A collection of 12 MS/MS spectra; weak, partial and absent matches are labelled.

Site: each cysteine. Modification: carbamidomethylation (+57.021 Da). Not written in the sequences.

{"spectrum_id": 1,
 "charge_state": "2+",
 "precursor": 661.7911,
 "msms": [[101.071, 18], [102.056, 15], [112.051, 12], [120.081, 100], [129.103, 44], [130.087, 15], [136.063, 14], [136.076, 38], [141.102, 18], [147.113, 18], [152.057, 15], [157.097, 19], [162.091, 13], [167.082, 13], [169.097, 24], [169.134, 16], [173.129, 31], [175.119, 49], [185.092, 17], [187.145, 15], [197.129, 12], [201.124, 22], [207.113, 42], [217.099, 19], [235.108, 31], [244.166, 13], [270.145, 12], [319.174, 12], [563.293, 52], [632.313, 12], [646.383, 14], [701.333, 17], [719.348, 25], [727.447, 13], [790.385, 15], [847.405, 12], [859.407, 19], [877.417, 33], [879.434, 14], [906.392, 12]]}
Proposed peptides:
#1 FSLSASS[+79.9663]PFGSR (prob. 0.90)
#2 FSLSAS[+79.9663]SPFGSR (prob. 0.10)
The doubt is over which residue is modified.
PTMs: phosphorylation on S7 | Matched intensity: 49% | Bonds covered: 4 of 11 | Neutral mass: 1321.568 Da
Identified fragments, assuming the first: 120.081 -> imm F; 173.129 -> int SL-CO; 175.119 -> y1; 201.124 -> int SL; 207.113 -> a2; 217.099 -> b2-H2O; 235.108 -> b2; 319.174 -> y3; 563.293 -> y5; 632.313 -> y6-H3PO4; 719.348 -> y7-H3PO4; 790.385 -> y8-H3PO4; 877.417 -> y9-H3PO4

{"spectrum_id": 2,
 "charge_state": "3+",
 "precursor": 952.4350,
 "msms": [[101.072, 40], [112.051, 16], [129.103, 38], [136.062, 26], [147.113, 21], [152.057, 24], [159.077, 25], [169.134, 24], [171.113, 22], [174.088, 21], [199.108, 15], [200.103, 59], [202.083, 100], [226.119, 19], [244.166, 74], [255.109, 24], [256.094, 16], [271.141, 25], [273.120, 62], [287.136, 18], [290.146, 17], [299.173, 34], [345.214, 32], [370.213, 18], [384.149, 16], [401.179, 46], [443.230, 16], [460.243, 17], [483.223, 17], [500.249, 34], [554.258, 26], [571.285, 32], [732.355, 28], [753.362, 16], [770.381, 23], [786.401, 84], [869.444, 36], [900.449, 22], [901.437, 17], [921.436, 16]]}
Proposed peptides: unassigned
Neutral mass: 2854.283 Da

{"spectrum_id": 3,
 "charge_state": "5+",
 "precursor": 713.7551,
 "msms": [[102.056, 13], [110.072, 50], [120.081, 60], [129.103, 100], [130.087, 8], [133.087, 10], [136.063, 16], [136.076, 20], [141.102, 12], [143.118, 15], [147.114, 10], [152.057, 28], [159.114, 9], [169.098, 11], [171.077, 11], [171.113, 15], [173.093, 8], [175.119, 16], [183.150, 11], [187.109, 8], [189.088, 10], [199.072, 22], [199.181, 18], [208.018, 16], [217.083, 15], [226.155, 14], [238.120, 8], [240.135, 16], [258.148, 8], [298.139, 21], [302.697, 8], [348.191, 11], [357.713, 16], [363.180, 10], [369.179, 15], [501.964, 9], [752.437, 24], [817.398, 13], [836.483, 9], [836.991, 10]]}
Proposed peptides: unassigned
Neutral mass: 3563.739 Da

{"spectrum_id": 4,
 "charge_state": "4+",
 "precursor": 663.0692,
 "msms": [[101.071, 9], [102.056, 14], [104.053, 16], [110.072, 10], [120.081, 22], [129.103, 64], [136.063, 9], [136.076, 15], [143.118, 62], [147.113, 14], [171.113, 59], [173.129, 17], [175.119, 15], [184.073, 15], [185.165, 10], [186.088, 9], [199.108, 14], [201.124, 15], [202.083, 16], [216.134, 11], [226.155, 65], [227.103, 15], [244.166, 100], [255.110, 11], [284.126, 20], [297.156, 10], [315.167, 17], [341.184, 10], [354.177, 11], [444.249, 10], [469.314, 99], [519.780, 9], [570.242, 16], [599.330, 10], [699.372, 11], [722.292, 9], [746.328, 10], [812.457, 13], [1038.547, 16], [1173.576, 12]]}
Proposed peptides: unidentified
Neutral mass: 2648.248 Da

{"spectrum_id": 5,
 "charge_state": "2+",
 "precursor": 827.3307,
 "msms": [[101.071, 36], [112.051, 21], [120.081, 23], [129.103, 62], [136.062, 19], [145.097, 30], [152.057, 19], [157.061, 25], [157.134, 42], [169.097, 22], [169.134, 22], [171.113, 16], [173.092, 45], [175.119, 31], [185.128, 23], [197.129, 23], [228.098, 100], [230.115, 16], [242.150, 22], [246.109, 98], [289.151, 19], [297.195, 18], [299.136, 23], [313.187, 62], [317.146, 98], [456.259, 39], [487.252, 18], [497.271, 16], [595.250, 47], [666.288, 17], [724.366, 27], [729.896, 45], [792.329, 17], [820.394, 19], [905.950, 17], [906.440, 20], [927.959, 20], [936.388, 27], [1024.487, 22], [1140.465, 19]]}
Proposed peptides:
#1 SSAAVGFGS[+79.9663]GSAPSS[+79.9663]PK (prob. 0.45)
#2 SSAAVGFGSGS[+79.9663]APSS[+79.9663]PK (prob. 0.40)
The doubt is over which residue is modified.
Neutral mass: 1652.647 Da
Identified fragments, assuming the first: 120.081 -> imm F; 129.103 -> y1-H2O; 157.061 -> b2-H2O; 169.097 -> int AP; 171.113 -> int AV; 228.098 -> b3-H2O; 230.115 -> int SAA; 242.150 -> int AAV; 246.109 -> b3; 289.151 -> a4; 299.136 -> b4-H2O; 313.187 -> y3-H3PO4; 317.146 -> b4; 497.271 -> y5-H3PO4; 595.250 -> y5; 666.288 -> y6; 792.329 -> y8-H2O; 936.388 -> y10-H3PO4; 1140.465 -> y12-H3PO4

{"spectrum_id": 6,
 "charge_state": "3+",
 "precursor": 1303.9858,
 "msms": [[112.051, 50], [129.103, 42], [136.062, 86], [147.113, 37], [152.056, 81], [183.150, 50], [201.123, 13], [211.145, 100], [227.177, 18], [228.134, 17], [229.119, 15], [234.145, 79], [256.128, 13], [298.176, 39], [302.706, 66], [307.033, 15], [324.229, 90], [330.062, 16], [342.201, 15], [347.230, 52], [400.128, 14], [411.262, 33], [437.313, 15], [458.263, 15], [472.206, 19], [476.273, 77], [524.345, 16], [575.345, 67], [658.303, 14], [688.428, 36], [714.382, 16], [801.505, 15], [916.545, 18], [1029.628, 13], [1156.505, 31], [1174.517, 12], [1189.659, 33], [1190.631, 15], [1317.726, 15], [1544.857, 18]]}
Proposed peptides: unknown
Neutral mass: 3908.936 Da

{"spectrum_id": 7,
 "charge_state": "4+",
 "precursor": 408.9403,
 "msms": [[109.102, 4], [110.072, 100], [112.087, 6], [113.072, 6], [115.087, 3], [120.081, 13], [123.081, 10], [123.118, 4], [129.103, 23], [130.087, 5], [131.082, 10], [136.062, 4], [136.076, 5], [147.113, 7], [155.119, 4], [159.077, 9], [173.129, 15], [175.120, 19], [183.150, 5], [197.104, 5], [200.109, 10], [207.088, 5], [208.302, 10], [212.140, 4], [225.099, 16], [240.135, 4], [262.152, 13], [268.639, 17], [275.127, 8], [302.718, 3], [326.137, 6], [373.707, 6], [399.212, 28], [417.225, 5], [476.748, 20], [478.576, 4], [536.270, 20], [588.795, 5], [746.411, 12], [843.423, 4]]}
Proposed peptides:
#1 TGSLSHHS[+79.9663]PLHHSR (prob. 0.70)
#2 TGSLS[+79.9663]HHSPLHHSR (prob. 0.25)
The doubt is over which residue is modified.
Neutral mass: 1631.732 Da
Identified fragments, assuming the first: 110.072 -> imm H; 112.087 -> imm R-NH3; 131.082 -> a2; 159.077 -> b2; 175.120 -> y1; 197.104 -> int SH-CO; 200.109 -> y3++; 207.088 -> int SH-H2O; 225.099 -> int SH; 262.152 -> y2; 268.639 -> y4++; 275.127 -> int HH; 373.707 -> y6++; 399.212 -> y3; 476.748 -> y8-H3PO4++; 536.270 -> y4; 588.795 -> y10-H3PO4++; 746.411 -> y6

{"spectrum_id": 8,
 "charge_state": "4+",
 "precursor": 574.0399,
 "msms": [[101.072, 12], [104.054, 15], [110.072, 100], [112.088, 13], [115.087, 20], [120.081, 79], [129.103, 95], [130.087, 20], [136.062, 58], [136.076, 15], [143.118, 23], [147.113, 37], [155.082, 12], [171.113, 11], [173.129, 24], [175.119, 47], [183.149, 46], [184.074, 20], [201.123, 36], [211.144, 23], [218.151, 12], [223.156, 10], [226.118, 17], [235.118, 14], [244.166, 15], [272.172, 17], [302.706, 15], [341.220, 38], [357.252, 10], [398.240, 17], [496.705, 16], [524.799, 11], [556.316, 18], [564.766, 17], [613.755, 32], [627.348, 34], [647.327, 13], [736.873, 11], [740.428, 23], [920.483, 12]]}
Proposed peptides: no peptide assigned
Neutral mass: 2292.130 Da

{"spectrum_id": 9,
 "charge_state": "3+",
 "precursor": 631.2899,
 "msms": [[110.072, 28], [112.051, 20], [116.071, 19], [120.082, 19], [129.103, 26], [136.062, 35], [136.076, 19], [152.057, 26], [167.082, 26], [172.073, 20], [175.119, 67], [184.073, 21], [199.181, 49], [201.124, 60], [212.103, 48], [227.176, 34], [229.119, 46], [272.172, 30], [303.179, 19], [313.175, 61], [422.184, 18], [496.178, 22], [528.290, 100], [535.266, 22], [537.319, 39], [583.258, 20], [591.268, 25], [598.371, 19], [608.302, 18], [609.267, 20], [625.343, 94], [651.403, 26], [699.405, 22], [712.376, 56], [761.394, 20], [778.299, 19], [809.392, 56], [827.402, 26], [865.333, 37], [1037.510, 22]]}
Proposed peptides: no peptide assigned
Neutral mass: 1890.848 Da

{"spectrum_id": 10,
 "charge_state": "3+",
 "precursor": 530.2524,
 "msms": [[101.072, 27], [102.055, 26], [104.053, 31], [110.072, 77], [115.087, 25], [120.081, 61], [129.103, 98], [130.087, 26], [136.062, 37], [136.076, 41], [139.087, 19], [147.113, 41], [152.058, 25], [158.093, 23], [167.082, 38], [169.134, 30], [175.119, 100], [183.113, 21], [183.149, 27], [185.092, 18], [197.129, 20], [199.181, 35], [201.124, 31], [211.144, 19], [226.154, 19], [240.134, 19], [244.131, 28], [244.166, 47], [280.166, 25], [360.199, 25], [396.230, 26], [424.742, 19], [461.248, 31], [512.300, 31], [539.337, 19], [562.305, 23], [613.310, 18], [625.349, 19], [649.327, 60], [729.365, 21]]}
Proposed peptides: unknown
Neutral mass: 1587.735 Da

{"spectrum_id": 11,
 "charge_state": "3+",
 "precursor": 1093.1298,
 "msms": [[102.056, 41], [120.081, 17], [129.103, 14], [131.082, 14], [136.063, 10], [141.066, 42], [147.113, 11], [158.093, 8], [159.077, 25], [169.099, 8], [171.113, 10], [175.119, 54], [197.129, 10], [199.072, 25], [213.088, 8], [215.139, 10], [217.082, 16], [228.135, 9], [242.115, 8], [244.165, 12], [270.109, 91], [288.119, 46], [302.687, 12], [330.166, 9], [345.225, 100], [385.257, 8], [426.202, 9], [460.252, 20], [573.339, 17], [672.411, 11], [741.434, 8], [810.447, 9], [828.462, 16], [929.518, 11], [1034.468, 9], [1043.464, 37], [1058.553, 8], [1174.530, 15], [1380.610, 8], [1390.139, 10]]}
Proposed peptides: no peptide assigned
Neutral mass: 3276.368 Da

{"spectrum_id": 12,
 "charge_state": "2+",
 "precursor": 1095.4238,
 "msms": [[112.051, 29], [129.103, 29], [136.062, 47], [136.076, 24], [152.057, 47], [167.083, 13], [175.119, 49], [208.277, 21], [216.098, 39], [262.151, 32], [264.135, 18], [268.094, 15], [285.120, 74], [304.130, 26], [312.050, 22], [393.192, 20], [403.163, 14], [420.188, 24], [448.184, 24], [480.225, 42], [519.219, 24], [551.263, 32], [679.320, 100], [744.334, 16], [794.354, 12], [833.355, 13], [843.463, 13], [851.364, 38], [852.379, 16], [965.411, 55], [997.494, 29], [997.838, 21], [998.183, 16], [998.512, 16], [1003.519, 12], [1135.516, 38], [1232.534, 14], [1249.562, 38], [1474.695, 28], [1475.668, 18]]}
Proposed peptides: unidentified
Neutral mass: 2188.833 Da

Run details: Sample organism: Neurospora crassa. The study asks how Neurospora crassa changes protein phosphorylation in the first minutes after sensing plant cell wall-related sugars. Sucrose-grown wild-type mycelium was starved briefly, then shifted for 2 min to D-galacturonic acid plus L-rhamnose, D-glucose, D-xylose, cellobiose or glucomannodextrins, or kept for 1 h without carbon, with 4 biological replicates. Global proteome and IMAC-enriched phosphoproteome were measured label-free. Acquired on Q Exactive.